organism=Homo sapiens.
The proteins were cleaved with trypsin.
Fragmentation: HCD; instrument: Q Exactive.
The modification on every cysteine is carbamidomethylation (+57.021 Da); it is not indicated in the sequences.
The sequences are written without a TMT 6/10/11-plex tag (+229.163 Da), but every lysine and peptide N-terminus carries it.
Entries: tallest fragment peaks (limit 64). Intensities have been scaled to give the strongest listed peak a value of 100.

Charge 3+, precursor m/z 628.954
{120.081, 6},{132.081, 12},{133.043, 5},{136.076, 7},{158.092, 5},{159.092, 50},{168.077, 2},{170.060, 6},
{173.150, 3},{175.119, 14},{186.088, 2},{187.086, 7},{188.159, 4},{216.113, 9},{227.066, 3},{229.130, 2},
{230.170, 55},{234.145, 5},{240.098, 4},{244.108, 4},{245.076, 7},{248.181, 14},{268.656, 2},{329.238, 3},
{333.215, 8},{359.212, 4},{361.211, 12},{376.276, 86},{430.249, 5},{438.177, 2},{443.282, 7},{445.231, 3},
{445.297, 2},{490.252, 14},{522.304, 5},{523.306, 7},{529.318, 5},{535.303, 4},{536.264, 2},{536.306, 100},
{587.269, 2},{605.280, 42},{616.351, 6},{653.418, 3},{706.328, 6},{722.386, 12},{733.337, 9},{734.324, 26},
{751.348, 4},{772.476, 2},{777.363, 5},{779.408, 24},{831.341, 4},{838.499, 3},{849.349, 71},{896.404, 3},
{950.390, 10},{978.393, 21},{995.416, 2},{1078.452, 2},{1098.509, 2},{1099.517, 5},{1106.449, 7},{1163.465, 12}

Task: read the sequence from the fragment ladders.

Precursor at m/z 628.954 and 3+, hence neutral mass 1883.840 Da.

y series, C-terminal residue first, counted from water plus a proton (19.018):
y1 376.276: +357.258 = K(+229.16)
y2 536.306: +160.030 = C(+57.02)
y3 722.386: +186.080 = W
y4 779.408: +57.022 = G
Intact peptide (MH+) less the final y ion: 1105.44 = an unassigned stretch

Here is the b series, read from the N-terminus and starting from a proton (1.007):
b1 361.211: +360.204 = M with the terminal +229.16
b2 490.252: +129.041 = E
b3 605.280: +115.028 = D
b4 734.324: +129.044 = E
b5 849.349: +115.025 = D
b6 978.393: +129.044 = E
b7 1106.449: +128.056 = Q
b8 1163.465: +57.016 = G
Between the last b ion and the whole peptide (MH+ - H2O): 703.37 = an unassigned stretch

matched_peptide = MEDEDEQGWCK; calculated_mass = 1883.844 Da.

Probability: 0.99
Annotated peaks: 376.276 = y1; 536.306 = y2; 268.656 = y2^2; 722.386 = y3; 779.408 = y4; 361.211 = b1; 490.252 = b2; 605.280 = b3; 734.324 = b4; 849.349 = b5; 978.393 = b6; 1106.449 = b7; 1163.465 = b8; 587.269 = b3-H2O; 831.341 = b5-H2O; 333.215 = a1; 706.328 = a4; 1078.452 = a7; 158.092 = internal QG-CO; 186.088 = internal QG; 216.113 = internal GW-CO; 227.066 = internal ED-H2O; 244.108 = internal GW; 245.076 = internal ED; 133.043 = imm. C(cam); 159.092 = imm. W; 230.170 = cleaved tag